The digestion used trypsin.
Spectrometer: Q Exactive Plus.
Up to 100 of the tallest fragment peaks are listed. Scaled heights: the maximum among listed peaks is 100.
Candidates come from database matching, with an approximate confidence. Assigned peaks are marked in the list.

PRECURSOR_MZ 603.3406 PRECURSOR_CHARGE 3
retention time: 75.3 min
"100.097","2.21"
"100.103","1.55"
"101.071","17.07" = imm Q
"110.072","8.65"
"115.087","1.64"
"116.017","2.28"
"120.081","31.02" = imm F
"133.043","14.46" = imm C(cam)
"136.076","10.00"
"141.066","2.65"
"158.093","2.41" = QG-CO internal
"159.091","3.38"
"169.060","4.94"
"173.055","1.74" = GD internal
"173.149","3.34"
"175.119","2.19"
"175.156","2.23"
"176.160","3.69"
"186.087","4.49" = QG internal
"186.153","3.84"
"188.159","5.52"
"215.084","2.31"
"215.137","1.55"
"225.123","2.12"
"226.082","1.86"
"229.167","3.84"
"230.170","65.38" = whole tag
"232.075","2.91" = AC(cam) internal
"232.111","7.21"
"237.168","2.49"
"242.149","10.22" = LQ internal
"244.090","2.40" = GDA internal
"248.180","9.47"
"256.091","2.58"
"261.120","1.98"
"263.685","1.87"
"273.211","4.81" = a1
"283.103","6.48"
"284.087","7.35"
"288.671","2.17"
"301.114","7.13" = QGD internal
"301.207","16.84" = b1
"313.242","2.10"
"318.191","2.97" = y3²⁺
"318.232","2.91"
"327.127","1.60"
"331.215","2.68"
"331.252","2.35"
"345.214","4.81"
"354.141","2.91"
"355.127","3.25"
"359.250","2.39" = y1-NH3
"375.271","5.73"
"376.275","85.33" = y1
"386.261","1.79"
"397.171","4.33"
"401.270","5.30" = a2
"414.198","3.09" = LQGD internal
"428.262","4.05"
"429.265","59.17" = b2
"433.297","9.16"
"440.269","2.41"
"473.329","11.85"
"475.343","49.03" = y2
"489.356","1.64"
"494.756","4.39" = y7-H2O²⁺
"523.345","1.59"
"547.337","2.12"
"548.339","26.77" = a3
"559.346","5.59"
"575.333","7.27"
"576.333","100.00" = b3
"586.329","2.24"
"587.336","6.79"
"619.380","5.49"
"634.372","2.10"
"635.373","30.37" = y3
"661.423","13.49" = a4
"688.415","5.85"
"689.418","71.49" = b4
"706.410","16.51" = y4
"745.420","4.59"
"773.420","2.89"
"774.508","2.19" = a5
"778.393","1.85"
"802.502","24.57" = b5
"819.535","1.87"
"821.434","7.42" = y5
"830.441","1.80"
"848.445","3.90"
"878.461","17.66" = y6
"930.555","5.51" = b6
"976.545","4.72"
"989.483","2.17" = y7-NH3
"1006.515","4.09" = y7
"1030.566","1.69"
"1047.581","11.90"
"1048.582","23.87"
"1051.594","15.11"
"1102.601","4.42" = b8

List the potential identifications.
(tmt)-AQFILQGDAC(cam)VK(tmt) - very high

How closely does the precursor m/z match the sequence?
The computed m/z is 603.3429; the error is therefore -3.8 ppm.

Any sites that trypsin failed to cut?
There are none.

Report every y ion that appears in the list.
y1, y2, y3, y4, y5, y6 and y7.